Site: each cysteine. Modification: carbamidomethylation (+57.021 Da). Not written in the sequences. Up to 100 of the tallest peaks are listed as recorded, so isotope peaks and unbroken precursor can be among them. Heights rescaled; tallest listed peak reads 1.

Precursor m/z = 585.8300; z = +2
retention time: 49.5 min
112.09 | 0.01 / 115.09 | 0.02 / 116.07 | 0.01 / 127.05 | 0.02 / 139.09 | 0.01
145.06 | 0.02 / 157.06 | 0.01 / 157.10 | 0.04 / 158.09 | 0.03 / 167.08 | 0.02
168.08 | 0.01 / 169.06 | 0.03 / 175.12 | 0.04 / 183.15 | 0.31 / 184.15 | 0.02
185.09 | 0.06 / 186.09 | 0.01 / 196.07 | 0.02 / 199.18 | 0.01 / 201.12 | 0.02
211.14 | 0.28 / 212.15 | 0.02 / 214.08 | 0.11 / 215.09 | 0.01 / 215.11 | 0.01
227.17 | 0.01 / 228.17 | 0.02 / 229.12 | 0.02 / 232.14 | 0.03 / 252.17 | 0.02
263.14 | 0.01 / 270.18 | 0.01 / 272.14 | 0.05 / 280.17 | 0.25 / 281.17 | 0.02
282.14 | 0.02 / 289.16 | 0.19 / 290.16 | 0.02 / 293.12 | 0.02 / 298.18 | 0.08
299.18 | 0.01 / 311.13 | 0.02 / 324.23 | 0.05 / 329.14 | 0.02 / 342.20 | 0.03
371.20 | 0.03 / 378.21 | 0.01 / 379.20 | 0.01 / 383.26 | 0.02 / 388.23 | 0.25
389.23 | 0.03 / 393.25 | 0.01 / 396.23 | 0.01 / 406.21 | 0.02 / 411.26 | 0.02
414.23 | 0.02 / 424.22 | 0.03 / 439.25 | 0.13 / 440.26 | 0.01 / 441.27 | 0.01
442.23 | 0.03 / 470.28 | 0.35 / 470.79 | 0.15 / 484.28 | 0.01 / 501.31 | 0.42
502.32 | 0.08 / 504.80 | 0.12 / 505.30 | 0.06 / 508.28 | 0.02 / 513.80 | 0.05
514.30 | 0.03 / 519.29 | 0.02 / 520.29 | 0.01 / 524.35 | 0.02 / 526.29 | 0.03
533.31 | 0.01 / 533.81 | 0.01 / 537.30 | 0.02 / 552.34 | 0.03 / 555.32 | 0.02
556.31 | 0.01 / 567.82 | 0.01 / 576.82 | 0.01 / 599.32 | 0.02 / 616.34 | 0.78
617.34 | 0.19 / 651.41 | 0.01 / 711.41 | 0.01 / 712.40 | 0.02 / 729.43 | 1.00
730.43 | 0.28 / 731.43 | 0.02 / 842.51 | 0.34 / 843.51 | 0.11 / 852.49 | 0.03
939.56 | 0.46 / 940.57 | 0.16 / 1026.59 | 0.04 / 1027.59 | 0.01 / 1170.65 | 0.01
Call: GSSPLLDIVGGR [confident, 99%]
Modifications: none | Elemental formula: C50H87N15O17 | Calculated mass: 1169.6404 Da | Error: +4.3 ppm | From protein: Azurocidin (AZU1, P20160) | Location: 20-31 | Species: Homo sapiens | Measured neutral mass: 1169.645 Da
Annotated peaks: y1 +R at 175.12, y2 +G at 232.14, y3 +G at 289.16, y4 +V at 388.23, y5 +I at 501.31, y6 +D at 616.34, y7 +L at 729.43, y8 +L at 842.51, y9 +P at 939.56, y9 2+ at 470.28, y10 +S at 1026.59, y10 2+ at 513.80, b2 +GS at 145.06, b4 +SP at 329.14, b5 +L at 442.23, b6 +L at 555.32, y1-NH3 at 158.09, y2-NH3 at 215.11, y3-NH3 at 272.14, y4-NH3 at 371.20, y5-NH3 at 484.28, y6-NH3 at 599.32, y7-H2O at 711.41, y7-NH3 at 712.40, y10-H2O 2+ at 504.80, b2-H2O at 127.05, b3-H2O at 214.08, b4-H2O at 311.13, b5-H2O at 424.22, b6-H2O at 537.30, a5 at 414.23, precursor-H2O 2+ at 576.82, precursor at 1170.65, int(VG) at 157.10, int(SP-H2O) at 167.08, int(PL-CO) at 183.15, int(SP) at 185.09, int(LL-CO) at 199.18, int(LD-CO) at 201.12, int(PL) at 211.14, int(LL) at 227.17, int(LD) at 229.12, int(IVG) at 270.18, int(SPL-H2O) at 280.17, int(SPL) at 298.18, int(PLL) at 324.23, int(LLD) at 342.20, int(SPLL) at 411.26, int(PLLD) at 439.25, int(LDIV) at 441.27, int(PLLDI) at 552.34, int(PLLDIV) at 651.41, imm R-NH3 at 112.09, int(PL-CO) isotope at 184.15, int(PL) isotope at 212.15, b3-H2O isotope at 215.09, int(SPL-H2O) isotope at 281.17, y3 isotope at 290.16, int(SPL) isotope at 299.18, y4 isotope at 389.23, int(PLLD) isotope at 440.26, y9 2+ isotope at 470.79, y5 isotope at 502.32, y10-H2O 2+ isotope at 505.30, y10 2+ isotope at 514.30, y6 isotope at 617.34, y7 isotope at 730.43, y7 2nd isotope at 731.43, y8 isotope at 843.51, y9 isotope at 940.57, y10 isotope at 1027.59

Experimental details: Sample origin: Homo sapiens. Fragment ions were generated by HCD.